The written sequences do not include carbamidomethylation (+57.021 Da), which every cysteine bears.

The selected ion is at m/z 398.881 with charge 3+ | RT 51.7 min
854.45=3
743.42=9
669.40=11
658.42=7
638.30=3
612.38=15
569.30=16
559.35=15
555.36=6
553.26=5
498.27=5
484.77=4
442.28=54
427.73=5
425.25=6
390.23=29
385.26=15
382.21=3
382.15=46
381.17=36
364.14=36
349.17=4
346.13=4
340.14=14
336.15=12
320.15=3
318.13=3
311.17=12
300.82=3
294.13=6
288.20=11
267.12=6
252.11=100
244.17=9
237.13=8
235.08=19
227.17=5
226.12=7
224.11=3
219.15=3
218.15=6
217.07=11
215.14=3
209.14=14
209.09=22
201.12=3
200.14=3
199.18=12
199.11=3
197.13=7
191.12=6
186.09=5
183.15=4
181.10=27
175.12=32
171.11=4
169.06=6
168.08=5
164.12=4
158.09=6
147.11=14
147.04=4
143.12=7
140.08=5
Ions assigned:
* 147.11 = y1 +K
* 218.15 = y2 +A
* 743.42 = y7
* 484.77 = y9++ +PQ
* 200.14 = y2-H2O
* 201.12 = y2-NH3
* 854.45 = y8-NH3
* 427.73 = y8-NH3++
* 209.09 = b2-H2O
* 199.11 = a2
What it could be:
1) EPPQGAHFLAK, 0.90
Modified residues: none; Molecular formula: C55H83N15O15; Share of listed intensity explained: 9%; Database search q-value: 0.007; Species: Rattus norvegicus; Observed mass: 1193.621 Da; Order taken from the database: E1-P2, P3-Q4, G5-L9
Probable co-eluting peptide: QGGLGPIR/2 at m/z 399.24, with y1 175.12, b2 186.09, y2 288.20, y3 385.26, y4 442.28, y5 555.36, y6 612.38, y7 669.40

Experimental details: The sample was prepared from Rattus norvegicus. The proteins had been digested by trypsin. The spectra come from Q Exactive, and fragmentation was by HCD.